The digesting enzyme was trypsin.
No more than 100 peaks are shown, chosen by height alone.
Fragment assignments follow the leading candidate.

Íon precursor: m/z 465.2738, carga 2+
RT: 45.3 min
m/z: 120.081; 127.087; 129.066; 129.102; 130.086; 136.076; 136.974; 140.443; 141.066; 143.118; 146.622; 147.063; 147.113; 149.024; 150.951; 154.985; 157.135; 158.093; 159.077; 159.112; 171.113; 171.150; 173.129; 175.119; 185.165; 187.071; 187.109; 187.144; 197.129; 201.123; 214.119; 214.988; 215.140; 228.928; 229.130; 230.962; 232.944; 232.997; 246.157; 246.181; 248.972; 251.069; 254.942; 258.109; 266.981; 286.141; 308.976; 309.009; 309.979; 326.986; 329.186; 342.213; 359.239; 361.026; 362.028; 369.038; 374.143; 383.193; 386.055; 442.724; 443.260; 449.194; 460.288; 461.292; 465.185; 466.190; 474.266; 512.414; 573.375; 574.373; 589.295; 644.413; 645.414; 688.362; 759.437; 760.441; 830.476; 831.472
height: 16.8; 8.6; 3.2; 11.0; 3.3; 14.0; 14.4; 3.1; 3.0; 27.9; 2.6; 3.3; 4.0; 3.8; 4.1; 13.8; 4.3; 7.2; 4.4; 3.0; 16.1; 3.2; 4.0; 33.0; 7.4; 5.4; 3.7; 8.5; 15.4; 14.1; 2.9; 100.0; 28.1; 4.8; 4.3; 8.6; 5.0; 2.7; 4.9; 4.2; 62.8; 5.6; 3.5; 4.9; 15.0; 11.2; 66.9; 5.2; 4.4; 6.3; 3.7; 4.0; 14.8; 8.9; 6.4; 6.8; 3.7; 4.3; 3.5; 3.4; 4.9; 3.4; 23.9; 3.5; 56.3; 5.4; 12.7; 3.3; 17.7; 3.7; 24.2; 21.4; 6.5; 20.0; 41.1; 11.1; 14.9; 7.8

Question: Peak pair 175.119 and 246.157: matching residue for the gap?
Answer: Difference 71.038, in line with alanine (A) (residue mass 71.037).

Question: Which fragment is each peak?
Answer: [(175.12, "y1 +R"), (246.16, "y2 +A"), (359.24, "y3 +L"), (460.29, "y4 +T"), (573.38, "y5 +I"), (644.41, "y6 +A"), (759.44, "y7 +D"), (830.48, "y8 +A"), (171.11, "b2 +VA"), (286.14, "b3 +D"), (158.09, "y1-NH3"), (229.13, "y2-NH3"), (342.21, "y3-NH3"), (443.26, "y4-NH3"), (143.12, "a2"), (258.11, "int ADA"), (461.29, "y4 iso1"), (574.37, "y5 iso1"), (645.41, "y6 iso1"), (760.44, "y7 iso1"), (831.47, "y8 iso1")]

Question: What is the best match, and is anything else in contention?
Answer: VADAITLAR - 0.99